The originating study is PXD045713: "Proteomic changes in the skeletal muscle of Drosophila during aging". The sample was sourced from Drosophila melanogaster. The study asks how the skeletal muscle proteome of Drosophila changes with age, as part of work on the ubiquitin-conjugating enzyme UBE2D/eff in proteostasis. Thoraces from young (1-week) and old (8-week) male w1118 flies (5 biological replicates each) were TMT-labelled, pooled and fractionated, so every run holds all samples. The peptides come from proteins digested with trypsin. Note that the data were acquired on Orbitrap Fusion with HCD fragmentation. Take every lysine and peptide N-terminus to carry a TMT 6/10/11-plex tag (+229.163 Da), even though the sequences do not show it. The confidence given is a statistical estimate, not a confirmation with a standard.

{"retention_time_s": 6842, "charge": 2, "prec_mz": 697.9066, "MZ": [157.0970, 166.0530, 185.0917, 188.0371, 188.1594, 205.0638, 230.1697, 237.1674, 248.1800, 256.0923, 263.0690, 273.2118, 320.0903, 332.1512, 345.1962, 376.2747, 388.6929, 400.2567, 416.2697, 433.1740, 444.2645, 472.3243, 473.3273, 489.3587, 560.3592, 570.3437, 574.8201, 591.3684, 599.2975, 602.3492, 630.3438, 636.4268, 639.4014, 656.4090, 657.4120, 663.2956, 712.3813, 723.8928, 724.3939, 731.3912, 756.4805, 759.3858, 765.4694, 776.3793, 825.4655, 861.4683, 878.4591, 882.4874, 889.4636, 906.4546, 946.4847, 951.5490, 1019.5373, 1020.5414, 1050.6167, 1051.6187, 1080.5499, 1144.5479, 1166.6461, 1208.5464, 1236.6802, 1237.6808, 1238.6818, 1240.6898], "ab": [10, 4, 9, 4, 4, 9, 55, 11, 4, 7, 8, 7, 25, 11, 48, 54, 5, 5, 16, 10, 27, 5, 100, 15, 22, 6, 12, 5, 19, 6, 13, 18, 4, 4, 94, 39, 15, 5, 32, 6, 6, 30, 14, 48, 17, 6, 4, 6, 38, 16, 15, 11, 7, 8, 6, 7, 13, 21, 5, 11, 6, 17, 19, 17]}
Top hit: DVWEFLK, 0.99
Mods: only the fixed ones
Calculated mass: 1393.8011 Da
Precursor mass error: -1.8 ppm
Matched intensity: 33%
Bonds covered: 6 of 6
Peak assignments:
* 230.1697 = whole tag
* 345.1962 = b1
* 376.2747 = y1
* 416.2697 = a2
* 444.2645 = b2
* 489.3587 = y2
* 602.3492 = a3
* 630.3438 = b3
* 636.4268 = y3
* 731.3912 = a4
* 759.3858 = b4
* 765.4694 = y4
* 878.4591 = a5
* 906.4546 = b5
* 951.5490 = y5
* 1019.5373 = b6
* 1020.5414 = b6 13C
* 1050.6167 = y6
* 1051.6187 = y6 13C